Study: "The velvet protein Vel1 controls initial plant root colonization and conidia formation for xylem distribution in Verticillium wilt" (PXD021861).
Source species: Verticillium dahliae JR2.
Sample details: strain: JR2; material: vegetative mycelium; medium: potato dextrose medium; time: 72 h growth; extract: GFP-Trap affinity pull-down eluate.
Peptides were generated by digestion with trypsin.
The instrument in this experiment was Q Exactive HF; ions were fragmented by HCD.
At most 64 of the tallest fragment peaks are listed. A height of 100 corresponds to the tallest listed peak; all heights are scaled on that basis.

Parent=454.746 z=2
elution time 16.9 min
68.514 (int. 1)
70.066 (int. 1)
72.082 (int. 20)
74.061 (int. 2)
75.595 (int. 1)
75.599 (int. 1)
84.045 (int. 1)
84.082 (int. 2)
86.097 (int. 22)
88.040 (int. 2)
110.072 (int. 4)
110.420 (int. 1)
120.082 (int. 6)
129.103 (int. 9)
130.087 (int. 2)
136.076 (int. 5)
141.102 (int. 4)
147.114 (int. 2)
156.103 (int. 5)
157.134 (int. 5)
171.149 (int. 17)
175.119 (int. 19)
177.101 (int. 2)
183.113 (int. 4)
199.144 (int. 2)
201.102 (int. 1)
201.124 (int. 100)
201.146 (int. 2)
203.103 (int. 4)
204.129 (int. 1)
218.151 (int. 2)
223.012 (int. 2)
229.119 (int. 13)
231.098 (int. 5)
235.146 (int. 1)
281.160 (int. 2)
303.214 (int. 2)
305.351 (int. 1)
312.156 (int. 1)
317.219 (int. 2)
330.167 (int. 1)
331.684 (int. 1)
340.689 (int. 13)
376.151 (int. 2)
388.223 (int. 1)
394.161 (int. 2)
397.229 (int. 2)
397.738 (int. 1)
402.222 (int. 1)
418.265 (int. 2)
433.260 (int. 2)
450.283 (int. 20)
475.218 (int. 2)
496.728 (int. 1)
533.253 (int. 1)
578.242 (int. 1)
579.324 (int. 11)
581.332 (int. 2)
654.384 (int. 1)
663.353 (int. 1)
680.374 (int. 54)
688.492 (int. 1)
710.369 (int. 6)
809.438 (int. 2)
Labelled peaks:
- Imm-T, 74.06
- Imm-E-H2O, 84.05
- Imm-K-NH3, 84.08
- Imm-L/I, 86.10
- a1, 88.04
- Imm-F, 120.08
- y1, 175.12
- a2, 201.12
- int. TE-CO, 203.10
- b2, 229.12
- int. TE, 231.10
- y4-H2O++, 281.16
- y2, 303.21
- b3-H2O, 312.16
- b3, 330.17
- y5-H2O++, 331.68
- y5++, 340.69
- y6-H2O++, 388.22
- y6++, 397.23
- y3-NH3, 433.26
- y3, 450.28
- y4, 579.32
- y5-NH3, 663.35
- y5, 680.37
First choice: DITEFKR
Probability: 99%
Modified residues: none; Elemental formula: C40H65N11O13; Calculated monoisotopic mass: 907.4763 Da; Intensity explained: 70%; Backbone bonds with an ion: 6 of 6; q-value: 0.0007; Protein: 1,3-beta-glucanosyltransferase (BJF96_g5848, A0A2J8CNV3); Protein positions: 82-88; Observed mass: 907.477 Da; Residues whose order the peaks leave open: none